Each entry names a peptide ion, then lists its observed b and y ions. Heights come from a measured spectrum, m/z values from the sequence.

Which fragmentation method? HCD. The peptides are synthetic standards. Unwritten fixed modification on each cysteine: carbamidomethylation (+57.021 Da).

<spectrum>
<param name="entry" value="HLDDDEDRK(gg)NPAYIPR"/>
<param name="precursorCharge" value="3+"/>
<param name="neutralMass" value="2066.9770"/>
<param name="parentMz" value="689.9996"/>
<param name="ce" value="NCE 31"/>
<msms>
<pt mz="909.424" intensity="100.0" assignment="y14++"/>
<pt mz="965.966" intensity="63.0" assignment="y15++"/>
<pt mz="251.150" intensity="32.0" assignment="b2"/>
<pt mz="736.884" intensity="17.0" assignment="y11++"/>
<pt mz="851.911" intensity="17.0" assignment="y13++"/>
<pt mz="794.397" intensity="13.0" assignment="y12++"/>
<pt mz="614.849" intensity="12.0" assignment="y9++"/>
<pt mz="672.363" intensity="12.0" assignment="y10++"/>
<pt mz="716.409" intensity="10.0" assignment="y6"/>
<pt mz="676.795" intensity="7.0" assignment="b10++"/>
<pt mz="272.172" intensity="6.0" assignment="y2"/>
<pt mz="760.840" intensity="4.0" assignment="b12++"/>
<pt mz="175.119" intensity="3.0" assignment="y1"/>
<pt mz="481.204" intensity="3.0" assignment="b4"/>
<pt mz="548.319" intensity="3.0" assignment="y4"/>
<pt mz="596.231" intensity="3.0" assignment="b5"/>
<pt mz="830.452" intensity="3.0" assignment="y7"/>
<pt mz="842.372" intensity="3.0" assignment="b13++"/>
<pt mz="366.177" intensity="2.0" assignment="b3"/>
<pt mz="619.773" intensity="2.0" assignment="b9++"/>
<pt mz="725.274" intensity="2.0" assignment="b6"/>
<pt mz="840.301" intensity="2.0" assignment="b7"/>
<pt mz="898.914" intensity="2.0" assignment="b14++"/>
<pt mz="1072.590" intensity="2.0" assignment="y8"/>
<pt mz="358.708" intensity="1.0" assignment="y6++"/>
<pt mz="385.256" intensity="1.0" assignment="y3"/>
</msms>
</spectrum>

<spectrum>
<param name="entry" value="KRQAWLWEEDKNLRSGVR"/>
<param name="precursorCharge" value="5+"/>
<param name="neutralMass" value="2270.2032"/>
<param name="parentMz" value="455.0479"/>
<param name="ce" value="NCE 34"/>
<msms>
<pt mz="651.842" intensity="100.0" assignment="y11++"/>
<pt mz="465.286" intensity="75.0" assignment="y8++"/>
<pt mz="587.320" intensity="74.0" assignment="y10++"/>
<pt mz="401.238" intensity="66.0" assignment="y7++"/>
<pt mz="522.799" intensity="49.0" assignment="y9++"/>
<pt mz="744.881" intensity="43.0" assignment="y12++"/>
<pt mz="175.119" intensity="30.0" assignment="y1"/>
<pt mz="496.923" intensity="19.0" assignment="y12+++"/>
<pt mz="344.217" intensity="18.0" assignment="y6++"/>
<pt mz="348.868" intensity="18.0" assignment="y9+++"/>
<pt mz="670.378" intensity="17.0" assignment="b5"/>
<pt mz="418.241" intensity="16.0" assignment="y4"/>
<pt mz="392.235" intensity="14.0" assignment="b6++"/>
<pt mz="335.693" intensity="12.0" assignment="b5++"/>
<pt mz="783.462" intensity="10.0" assignment="b6"/>
<pt mz="484.299" intensity="9.0" assignment="b4"/>
<pt mz="534.618" intensity="9.0" assignment="y13+++"/>
<pt mz="549.796" intensity="8.0" assignment="b8++"/>
<pt mz="310.526" intensity="6.0" assignment="y8+++"/>
<pt mz="485.275" intensity="6.0" assignment="b7++"/>
<pt mz="331.209" intensity="5.0" assignment="y3"/>
<pt mz="735.878" intensity="5.0" assignment="b11++"/>
<pt mz="801.423" intensity="5.0" assignment="y13++"/>
<pt mz="285.203" intensity="4.0" assignment="b2"/>
<pt mz="434.897" intensity="4.0" assignment="y11+++"/>
<pt mz="287.675" intensity="3.0" assignment="y5++"/>
<pt mz="413.262" intensity="3.0" assignment="b3"/>
<pt mz="671.831" intensity="3.0" assignment="b10++"/>
<pt mz="143.105" intensity="2.0" assignment="b2++"/>
<pt mz="274.187" intensity="2.0" assignment="y2"/>
<pt mz="490.921" intensity="2.0" assignment="b11+++"/>
<pt mz="596.644" intensity="1.0" assignment="y14+++"/>
</msms>
</spectrum>

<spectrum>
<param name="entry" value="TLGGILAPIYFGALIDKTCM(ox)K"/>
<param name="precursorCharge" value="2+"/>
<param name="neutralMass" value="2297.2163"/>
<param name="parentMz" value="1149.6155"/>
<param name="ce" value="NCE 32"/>
<msms>
<pt mz="1672.844" intensity="100.0" assignment="y14"/>
<pt mz="836.925" intensity="37.4" assignment="y14++"/>
<pt mz="329.182" intensity="35.4" assignment="b4"/>
<pt mz="442.266" intensity="28.3" assignment="b5"/>
<pt mz="683.321" intensity="25.2" assignment="y5"/>
<pt mz="798.348" intensity="25.2" assignment="y6"/>
<pt mz="1152.575" intensity="23.2" assignment="y10"/>
<pt mz="1462.707" intensity="20.2" assignment="y12"/>
<pt mz="1743.881" intensity="18.2" assignment="y15"/>
<pt mz="626.387" intensity="17.2" assignment="b7"/>
<pt mz="555.350" intensity="16.2" assignment="b6"/>
<pt mz="1299.644" intensity="16.2" assignment="y11"/>
<pt mz="215.139" intensity="15.1" assignment="b2"/>
<pt mz="911.432" intensity="14.1" assignment="y7"/>
<pt mz="872.444" intensity="13.1" assignment="y15++"/>
<pt mz="555.227" intensity="12.1" assignment="y4"/>
<pt mz="985.528" intensity="11.1" assignment="y17++"/>
<pt mz="731.857" intensity="9.1" assignment="y12++"/>
<pt mz="928.986" intensity="9.1" assignment="y16++"/>
<pt mz="1042.550" intensity="9.1" assignment="y19++"/>
<pt mz="1856.965" intensity="9.1" assignment="y16"/>
<pt mz="294.148" intensity="7.1" assignment="y2"/>
<pt mz="272.160" intensity="6.1" assignment="b3"/>
<pt mz="454.179" intensity="6.1" assignment="y3"/>
<pt mz="1095.554" intensity="6.1" assignment="y9"/>
<pt mz="147.113" intensity="5.1" assignment="y1"/>
<pt mz="1024.517" intensity="5.1" assignment="y8"/>
</msms>
</spectrum>

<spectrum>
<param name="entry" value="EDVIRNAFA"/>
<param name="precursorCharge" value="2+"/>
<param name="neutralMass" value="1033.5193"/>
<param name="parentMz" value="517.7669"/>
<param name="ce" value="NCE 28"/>
<msms>
<pt mz="798.410" intensity="100.0" assignment="b7"/>
<pt mz="237.123" intensity="60.4" assignment="y2"/>
<pt mz="691.389" intensity="54.6" assignment="y6"/>
<pt mz="578.305" intensity="46.5" assignment="y5"/>
<pt mz="245.077" intensity="43.0" assignment="b2"/>
<pt mz="790.457" intensity="36.0" assignment="y7"/>
<pt mz="399.709" intensity="34.9" assignment="b7++"/>
<pt mz="344.145" intensity="18.6" assignment="b3"/>
<pt mz="945.479" intensity="16.3" assignment="b8"/>
<pt mz="905.484" intensity="9.3" assignment="y8"/>
<pt mz="727.373" intensity="7.0" assignment="b6"/>
<pt mz="613.330" intensity="5.8" assignment="b5"/>
<pt mz="364.190" intensity="3.5" assignment="b6++"/>
<pt mz="308.160" intensity="2.3" assignment="y3"/>
<pt mz="395.732" intensity="2.3" assignment="y7++"/>
<pt mz="422.203" intensity="1.2" assignment="y4"/>
<pt mz="457.229" intensity="1.2" assignment="b4"/>
</msms>
</spectrum>

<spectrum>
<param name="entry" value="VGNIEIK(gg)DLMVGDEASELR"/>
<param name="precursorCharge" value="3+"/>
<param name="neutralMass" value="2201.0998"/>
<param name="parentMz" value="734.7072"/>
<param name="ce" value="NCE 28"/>
<msms>
<pt mz="876.406" intensity="100.0" assignment="y8"/>
<pt mz="975.474" intensity="46.0" assignment="y9"/>
<pt mz="271.140" intensity="20.0" assignment="b3"/>
<pt mz="704.357" intensity="20.0" assignment="y6"/>
<pt mz="819.384" intensity="19.0" assignment="y7"/>
<pt mz="175.119" intensity="17.0" assignment="y1"/>
<pt mz="575.315" intensity="15.0" assignment="y5"/>
<pt mz="626.351" intensity="14.0" assignment="b6"/>
<pt mz="1227.640" intensity="14.0" assignment="b10"/>
<pt mz="513.267" intensity="13.0" assignment="b5"/>
<pt mz="788.885" intensity="13.0" assignment="y13++"/>
<pt mz="1106.515" intensity="13.0" assignment="y10"/>
<pt mz="845.427" intensity="12.0" assignment="y14++"/>
<pt mz="1096.600" intensity="11.0" assignment="b9"/>
<pt mz="384.224" intensity="9.0" assignment="b4"/>
<pt mz="504.278" intensity="9.0" assignment="y4"/>
<pt mz="909.949" intensity="8.0" assignment="y15++"/>
<pt mz="983.516" intensity="8.0" assignment="b8"/>
<pt mz="288.203" intensity="7.0" assignment="y2"/>
<pt mz="614.324" intensity="7.0" assignment="b10++"/>
<pt mz="1334.626" intensity="7.0" assignment="y12"/>
<pt mz="966.491" intensity="6.0" assignment="y16++"/>
<pt mz="488.241" intensity="5.0" assignment="y9++"/>
<pt mz="157.097" intensity="4.0" assignment="b2"/>
</msms>
</spectrum>

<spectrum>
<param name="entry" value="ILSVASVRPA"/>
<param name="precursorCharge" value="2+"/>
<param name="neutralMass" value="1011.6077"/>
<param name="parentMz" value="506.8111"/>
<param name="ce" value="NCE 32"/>
<msms>
<pt mz="786.447" intensity="100.0" assignment="y8"/>
<pt mz="600.346" intensity="61.0" assignment="y6"/>
<pt mz="227.175" intensity="37.0" assignment="b2"/>
<pt mz="529.309" intensity="24.0" assignment="y5"/>
<pt mz="699.415" intensity="16.0" assignment="y7"/>
<pt mz="187.108" intensity="13.0" assignment="y2"/>
<pt mz="314.207" intensity="11.0" assignment="b3"/>
<pt mz="899.531" intensity="10.0" assignment="y9"/>
<pt mz="343.209" intensity="5.0" assignment="y3"/>
<pt mz="442.277" intensity="5.0" assignment="y4"/>
<pt mz="826.515" intensity="2.0" assignment="b8"/>
</msms>
</spectrum>

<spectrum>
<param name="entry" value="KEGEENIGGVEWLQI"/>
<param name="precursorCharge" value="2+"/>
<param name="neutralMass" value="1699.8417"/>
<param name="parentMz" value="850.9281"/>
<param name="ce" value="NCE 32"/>
<msms>
<pt mz="1142.532" intensity="100.0" assignment="b11"/>
<pt mz="260.160" intensity="96.1" assignment="y2"/>
<pt mz="800.378" intensity="49.0" assignment="b7"/>
<pt mz="1013.490" intensity="41.2" assignment="b10"/>
<pt mz="1328.612" intensity="31.4" assignment="b12"/>
<pt mz="914.421" intensity="25.5" assignment="b9"/>
<pt mz="664.810" intensity="23.5" assignment="b12++"/>
<pt mz="687.294" intensity="23.5" assignment="b6"/>
<pt mz="373.245" intensity="17.7" assignment="y3"/>
<pt mz="857.400" intensity="17.7" assignment="b8"/>
<pt mz="573.251" intensity="15.7" assignment="b5"/>
<pt mz="1441.696" intensity="15.7" assignment="b13"/>
<pt mz="132.102" intensity="13.7" assignment="y1"/>
<pt mz="444.209" intensity="13.7" assignment="b4"/>
<pt mz="571.770" intensity="11.8" assignment="b11++"/>
<pt mz="721.352" intensity="11.8" assignment="b13++"/>
<pt mz="258.145" intensity="7.8" assignment="b2"/>
<pt mz="457.714" intensity="7.8" assignment="b9++"/>
<pt mz="315.166" intensity="5.9" assignment="b3"/>
<pt mz="507.249" intensity="5.9" assignment="b10++"/>
<pt mz="785.381" intensity="5.9" assignment="b14++"/>
<pt mz="559.324" intensity="3.9" assignment="y4"/>
<pt mz="1443.711" intensity="3.9" assignment="y13"/>
</msms>
</spectrum>

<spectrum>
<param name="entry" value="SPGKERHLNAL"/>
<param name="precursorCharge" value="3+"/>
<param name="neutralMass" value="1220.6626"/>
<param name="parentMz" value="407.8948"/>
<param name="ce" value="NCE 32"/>
<msms>
<pt mz="510.273" intensity="100.0" assignment="b9++"/>
<pt mz="132.102" intensity="61.0" assignment="y1"/>
<pt mz="545.791" intensity="33.0" assignment="b10++"/>
<pt mz="453.251" intensity="26.0" assignment="b8++"/>
<pt mz="203.139" intensity="20.0" assignment="y2"/>
<pt mz="185.092" intensity="16.0" assignment="b2"/>
<pt mz="396.709" intensity="14.0" assignment="b7++"/>
<pt mz="519.296" intensity="14.0" assignment="y9++"/>
<pt mz="567.823" intensity="14.0" assignment="y10++"/>
<pt mz="242.114" intensity="6.0" assignment="b3"/>
<pt mz="792.411" intensity="6.0" assignment="b7"/>
<pt mz="852.469" intensity="6.0" assignment="y7"/>
<pt mz="370.208" intensity="4.0" assignment="b4"/>
<pt mz="655.352" intensity="4.0" assignment="b6"/>
<pt mz="328.180" intensity="3.0" assignment="b6++"/>
<pt mz="499.251" intensity="2.0" assignment="b5"/>
<pt mz="723.426" intensity="2.0" assignment="y6"/>
<pt mz="1037.585" intensity="2.0" assignment="y9"/>
</msms>
</spectrum>

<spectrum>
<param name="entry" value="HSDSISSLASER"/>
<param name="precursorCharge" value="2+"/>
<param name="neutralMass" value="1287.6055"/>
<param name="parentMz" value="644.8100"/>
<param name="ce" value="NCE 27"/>
<msms>
<pt mz="1064.522" intensity="100.0" assignment="y10"/>
<pt mz="1151.554" intensity="100.0" assignment="y11"/>
<pt mz="225.098" intensity="90.0" assignment="b2"/>
<pt mz="749.379" intensity="60.0" assignment="y7"/>
<pt mz="949.495" intensity="40.0" assignment="y9"/>
<pt mz="175.119" intensity="20.0" assignment="y1"/>
<pt mz="340.125" intensity="20.0" assignment="b3"/>
<pt mz="540.241" intensity="20.0" assignment="b5"/>
<pt mz="662.347" intensity="20.0" assignment="y6"/>
<pt mz="862.463" intensity="20.0" assignment="y8"/>
<pt mz="427.157" intensity="10.0" assignment="b4"/>
</msms>
</spectrum>

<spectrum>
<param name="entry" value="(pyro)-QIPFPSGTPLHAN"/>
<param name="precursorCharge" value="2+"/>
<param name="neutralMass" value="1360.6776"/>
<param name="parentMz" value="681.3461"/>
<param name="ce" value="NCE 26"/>
<msms>
<pt mz="893.448" intensity="100.0" assignment="y9"/>
<pt mz="447.227" intensity="89.0" assignment="y9++"/>
<pt mz="569.288" intensity="45.0" assignment="y11++"/>
<pt mz="322.176" intensity="31.0" assignment="b3"/>
<pt mz="551.294" intensity="22.0" assignment="y5"/>
<pt mz="709.363" intensity="13.0" assignment="y7"/>
<pt mz="796.395" intensity="12.0" assignment="y8"/>
<pt mz="469.245" intensity="8.0" assignment="b4"/>
<pt mz="520.762" intensity="6.0" assignment="y10++"/>
<pt mz="341.157" intensity="5.0" assignment="y3"/>
<pt mz="1040.516" intensity="4.0" assignment="y10"/>
<pt mz="652.341" intensity="3.0" assignment="y6"/>
<pt mz="204.098" intensity="2.0" assignment="y2"/>
<pt mz="653.329" intensity="2.0" assignment="b6"/>
<pt mz="710.351" intensity="2.0" assignment="b7"/>
</msms>
</spectrum>

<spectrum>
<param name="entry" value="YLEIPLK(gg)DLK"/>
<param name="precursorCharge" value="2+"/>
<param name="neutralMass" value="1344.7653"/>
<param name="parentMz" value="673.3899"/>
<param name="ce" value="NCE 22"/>
<msms>
<pt mz="827.499" intensity="100.0" assignment="y6"/>
<pt mz="406.197" intensity="49.0" assignment="b3"/>
<pt mz="1069.625" intensity="29.0" assignment="y8"/>
<pt mz="519.281" intensity="24.0" assignment="b4"/>
<pt mz="277.155" intensity="23.0" assignment="b2"/>
<pt mz="940.583" intensity="20.0" assignment="y7"/>
<pt mz="535.316" intensity="8.0" assignment="y8++"/>
<pt mz="591.858" intensity="5.0" assignment="y9++"/>
<pt mz="260.197" intensity="4.0" assignment="y2"/>
<pt mz="414.253" intensity="4.0" assignment="y6++"/>
<pt mz="1086.583" intensity="4.0" assignment="b8"/>
<pt mz="147.113" intensity="2.0" assignment="y1"/>
<pt mz="375.224" intensity="2.0" assignment="y3"/>
<pt mz="470.795" intensity="2.0" assignment="y7++"/>
<pt mz="617.362" intensity="2.0" assignment="y4"/>
<pt mz="730.446" intensity="2.0" assignment="y5"/>
<pt mz="971.556" intensity="1.0" assignment="b7"/>
<pt mz="1182.709" intensity="1.0" assignment="y9"/>
<pt mz="1199.667" intensity="1.0" assignment="b9"/>
</msms>
</spectrum>